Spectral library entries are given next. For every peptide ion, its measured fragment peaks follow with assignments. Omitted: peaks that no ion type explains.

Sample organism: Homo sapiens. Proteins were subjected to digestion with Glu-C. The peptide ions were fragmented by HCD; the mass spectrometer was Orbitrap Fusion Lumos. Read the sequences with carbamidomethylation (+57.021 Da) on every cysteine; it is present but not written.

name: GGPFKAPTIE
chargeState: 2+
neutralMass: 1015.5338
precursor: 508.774
mz_array: [869.488,805.446,756.404,738.394,658.377,642.361,558.304,487.266,451.753,261.145,212.103,200.139,169.097,148.060,141.102,130.050,120.081,102.055,86.096,84.081,84.044]
intensity_array: [15.09,5.86,35.94,21.83,7.81,6.09,24.66,6.84,13.37,19.77,5.83,8.21,5.54,70.30,4.87,20.70,18.00,17.71,100.00,63.24,19.00]
ann: ["b9","y7","b8","b8-H2O","y6","PFKAPT internal","b6","b5","y8++","y2","b3","KA internal","AP internal","y1","AP-CO internal","y1-H2O","Imm-F","Imm-E","Imm-L/I","Imm-K-NH3","Imm-E-H2O"]
How sure: secure, 99%

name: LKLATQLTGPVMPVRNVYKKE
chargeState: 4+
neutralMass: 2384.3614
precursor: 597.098
mz_array: [1132.650,866.489,865.987,809.444,768.499,759.422,758.921,730.409,682.385,681.882,655.415,632.349,566.829,487.610,487.276,276.156,254.150,242.187,197.129,169.134,148.061,136.076]
intensity_array: [27.89,16.71,14.01,73.04,21.18,100.00,92.94,76.69,29.01,24.42,50.23,56.28,54.34,42.13,36.75,44.53,13.69,16.51,19.80,18.98,18.27,13.21]
ann: ["y9","y15++ isotope","y15++","y14++","b7","y13++ isotope","y13++","y12++","y11++ isotope","y11++","b6","y10++","y9++","y12+++ isotope","y12+++","y2","GPV internal","b2","PV internal","b3-H2O++","y1","Imm-Y"]
How sure: secure, 98%